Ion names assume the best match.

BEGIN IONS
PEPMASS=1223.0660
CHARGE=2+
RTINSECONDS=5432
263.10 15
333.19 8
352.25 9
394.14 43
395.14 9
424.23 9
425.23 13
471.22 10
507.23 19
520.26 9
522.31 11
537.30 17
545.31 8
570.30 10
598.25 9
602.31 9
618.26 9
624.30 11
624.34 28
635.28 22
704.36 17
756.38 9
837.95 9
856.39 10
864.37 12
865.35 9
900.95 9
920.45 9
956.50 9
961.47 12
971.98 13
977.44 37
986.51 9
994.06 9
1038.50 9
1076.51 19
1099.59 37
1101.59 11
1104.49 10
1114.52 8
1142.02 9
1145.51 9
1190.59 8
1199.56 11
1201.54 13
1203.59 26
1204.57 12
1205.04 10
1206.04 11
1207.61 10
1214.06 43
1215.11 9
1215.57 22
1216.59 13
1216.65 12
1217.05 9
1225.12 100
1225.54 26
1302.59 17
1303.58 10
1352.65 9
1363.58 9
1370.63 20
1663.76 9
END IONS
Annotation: 263.10 [b2+]; 394.14 [b3+]; 507.23 [b4+]; 537.30 [y5+]; 618.26 [b5-NH3+]; 624.34 [y6+]; 635.28 [b5+]; 864.37 [b8+]; 977.44 [b9+]; 1076.51 [b10+]; 1214.06 [precursor-H2O++]
Top candidate: DFMIQGGDIVNGDGTGLMSIYGGK (fairly high, 90%)
Modifications: none
Chemical formula: C105H165N27O36S2
Matched intensity: 27%
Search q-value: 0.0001
Residues whose order the peaks leave open: D1-F2, G6-D8, N11-M18, I20-K24

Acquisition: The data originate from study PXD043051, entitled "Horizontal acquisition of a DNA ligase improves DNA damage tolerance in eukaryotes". The origin of the sample is Adineta vaga. Conditions of this sample: material: whole animal soluble protein extract. The proteins had been digested by trypsin. The mass spectrometer used for acquisition was timsTOF Pro.